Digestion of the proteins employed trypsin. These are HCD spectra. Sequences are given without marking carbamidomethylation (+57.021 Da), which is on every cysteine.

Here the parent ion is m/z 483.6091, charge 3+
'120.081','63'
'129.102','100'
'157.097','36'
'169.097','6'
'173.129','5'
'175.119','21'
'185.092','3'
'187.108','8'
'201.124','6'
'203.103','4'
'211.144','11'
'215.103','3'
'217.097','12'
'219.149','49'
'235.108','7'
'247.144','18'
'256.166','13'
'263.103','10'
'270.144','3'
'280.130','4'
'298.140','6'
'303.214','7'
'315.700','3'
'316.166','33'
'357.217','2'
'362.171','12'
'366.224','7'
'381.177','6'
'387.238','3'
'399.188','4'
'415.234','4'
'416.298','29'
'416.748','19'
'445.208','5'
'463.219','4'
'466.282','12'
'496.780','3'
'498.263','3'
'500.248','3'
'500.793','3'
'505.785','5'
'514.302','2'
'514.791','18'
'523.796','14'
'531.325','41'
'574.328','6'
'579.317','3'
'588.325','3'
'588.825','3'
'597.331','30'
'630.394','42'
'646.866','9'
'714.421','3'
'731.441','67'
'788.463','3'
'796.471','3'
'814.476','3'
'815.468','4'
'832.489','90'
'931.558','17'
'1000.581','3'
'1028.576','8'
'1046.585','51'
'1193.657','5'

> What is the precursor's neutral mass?
Mass (neutral) 1447.805 Da, computed as (m/z − 1.00728) × 3.

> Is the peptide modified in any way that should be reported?
Yep: deamidation on N5.

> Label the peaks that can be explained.
y1 +R (175.119), y2 +K (303.214), y3 +L (416.298), y4 +D (531.325), y5 +V (630.394), y5²⁺ (315.700), y6 +T (731.441), y6²⁺ (366.224), y7 +T (832.489), y7²⁺ (416.748), y8 +V (931.558), y8²⁺ (466.282), y9 +N[+0.9840] (1046.585), y9²⁺ (523.796), y10 +F (1193.657), y10²⁺ (597.331), y11²⁺ +V (646.866), b2 +GV (157.097), b3 +V (256.166), y4-NH3 (514.302), y6-NH3 (714.421), y6-H2O²⁺ (357.217), y7-H2O (814.476), y7-NH3 (815.468), y9-H2O (1028.576), y9-H2O²⁺ (514.791), y10-H2O²⁺ (588.325), b5-H2O (500.248), a2 (129.102), int VT-CO (173.129), int TT-H2O (185.092), int N[+0.9840]V-CO (187.108), int VT (201.124), int TT (203.103), int N[+0.9840]V (215.103), int VF-CO (219.149), int FN[+0.9840]-CO (235.108), int VF (247.144), int FN[+0.9840] (263.103), int VFN[+0.9840] (362.171), int FN[+0.9840]VT (463.219), imm. F (120.081), y10-H2O²⁺ isotope (588.825)

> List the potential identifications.
GVVFN[+0.9840]VTTVDLKR - 99%

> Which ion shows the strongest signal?
Peak m/z 129.102 -> a2: the first 2 residues (GV), charge 1+, minus CO.

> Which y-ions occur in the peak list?
y1, y2, y3, y4, y5, y6, y7, y8, y9, y10 and y11.

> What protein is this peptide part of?
Chloride intracellular channel protein 5 (CLIC5, Q9NZA1), residues 205 to 217.